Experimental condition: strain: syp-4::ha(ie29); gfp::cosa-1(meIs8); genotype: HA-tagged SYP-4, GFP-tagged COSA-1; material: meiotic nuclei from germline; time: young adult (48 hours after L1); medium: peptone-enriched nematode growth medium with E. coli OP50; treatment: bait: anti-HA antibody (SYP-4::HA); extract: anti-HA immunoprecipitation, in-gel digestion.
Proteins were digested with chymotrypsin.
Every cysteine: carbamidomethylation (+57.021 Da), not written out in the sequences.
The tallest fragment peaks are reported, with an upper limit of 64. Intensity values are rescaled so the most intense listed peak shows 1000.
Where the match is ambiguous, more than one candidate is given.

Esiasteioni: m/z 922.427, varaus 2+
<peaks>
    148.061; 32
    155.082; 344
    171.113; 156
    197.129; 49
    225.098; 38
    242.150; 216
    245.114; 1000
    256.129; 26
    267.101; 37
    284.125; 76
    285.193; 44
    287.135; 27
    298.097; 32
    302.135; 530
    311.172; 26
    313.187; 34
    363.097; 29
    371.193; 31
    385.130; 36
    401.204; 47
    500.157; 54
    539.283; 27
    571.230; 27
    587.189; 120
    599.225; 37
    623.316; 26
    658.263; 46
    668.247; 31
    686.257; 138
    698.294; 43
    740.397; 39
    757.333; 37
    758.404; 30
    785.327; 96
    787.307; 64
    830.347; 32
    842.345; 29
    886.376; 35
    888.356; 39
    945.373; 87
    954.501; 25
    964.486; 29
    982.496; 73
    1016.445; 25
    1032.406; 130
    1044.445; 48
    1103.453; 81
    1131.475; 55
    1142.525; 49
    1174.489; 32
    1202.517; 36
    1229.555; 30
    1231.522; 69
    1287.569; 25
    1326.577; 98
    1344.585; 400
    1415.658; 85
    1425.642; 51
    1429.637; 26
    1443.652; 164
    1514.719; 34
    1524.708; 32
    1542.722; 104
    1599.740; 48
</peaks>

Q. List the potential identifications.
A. LGAASGTTVSHCSDVVGPE (99%)

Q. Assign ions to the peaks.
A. 148.061 y1, 245.114 y2, 302.135 y3, 401.204 y4, 171.113 b2, 242.150 b3, 313.187 b4, 758.404 b9, 982.496 b11, 1142.525 b12, 1229.555 b13, 1344.585 b14, 1443.652 b15, 1542.722 b16, 1599.740 b17, 284.125 y3-H2O, 757.333 y15-H2O++, 740.397 b9-H2O, 964.486 b11-H2O, 1326.577 b14-H2O, 1425.642 b15-H2O, 1524.708 b16-H2O, 285.193 a4, 954.501 a11, 1415.658 a15, 1514.719 a16, 155.082 GP internal, 225.098 SH internal, 287.135 GAAS internal, 298.097 HC internal, 363.097 CSD internal, 371.193 DVVG internal, 385.130 SHC internal, 500.157 HCSD internal